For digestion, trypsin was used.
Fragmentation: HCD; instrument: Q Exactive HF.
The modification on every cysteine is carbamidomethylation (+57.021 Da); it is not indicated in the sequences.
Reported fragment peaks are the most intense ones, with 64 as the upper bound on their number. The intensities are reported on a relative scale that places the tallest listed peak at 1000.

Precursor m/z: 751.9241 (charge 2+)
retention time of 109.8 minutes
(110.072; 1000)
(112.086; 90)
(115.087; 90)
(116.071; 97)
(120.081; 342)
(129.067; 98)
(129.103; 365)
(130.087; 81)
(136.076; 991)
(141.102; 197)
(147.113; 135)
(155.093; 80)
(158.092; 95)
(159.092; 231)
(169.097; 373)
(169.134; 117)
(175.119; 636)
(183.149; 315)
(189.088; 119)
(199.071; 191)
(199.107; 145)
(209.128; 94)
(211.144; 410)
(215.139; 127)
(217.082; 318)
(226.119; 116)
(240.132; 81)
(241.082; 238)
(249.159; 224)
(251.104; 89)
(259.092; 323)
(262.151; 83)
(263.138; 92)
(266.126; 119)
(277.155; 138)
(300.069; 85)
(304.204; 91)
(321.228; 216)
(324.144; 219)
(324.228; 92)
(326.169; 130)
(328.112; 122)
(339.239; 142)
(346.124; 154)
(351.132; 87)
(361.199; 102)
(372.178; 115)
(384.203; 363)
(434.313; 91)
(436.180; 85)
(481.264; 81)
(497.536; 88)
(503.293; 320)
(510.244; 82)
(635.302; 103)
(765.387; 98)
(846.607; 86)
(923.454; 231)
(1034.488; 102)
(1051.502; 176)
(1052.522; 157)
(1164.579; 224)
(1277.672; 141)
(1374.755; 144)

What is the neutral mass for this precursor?
1501.834 Da, calculated as (m/z − 1.00728) × 2.

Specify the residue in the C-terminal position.
Arginine (R)

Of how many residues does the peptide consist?
The peptide is 13 residues long.

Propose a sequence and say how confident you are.
  KPLLQSAFDLQSR (prob. 0.99)

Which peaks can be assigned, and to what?
imm R-NH3 112.086, imm F 120.081, y1-NH3 158.092, y1 175.119, b2-NH3 209.128, y2 262.151, b3-H2O 321.228, internal-PLL 324.228, b3 339.239, b4-H2O 434.313, y4 503.293, y6 765.387, y8 923.454, y9-NH3 1034.488, y9 1051.502, y11 1277.672

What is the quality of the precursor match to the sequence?
Calc. m/z 751.9199, error +5.6 ppm.

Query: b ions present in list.
b3.

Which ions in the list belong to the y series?
y1, y2, y4, y6, y8, y9 and y11.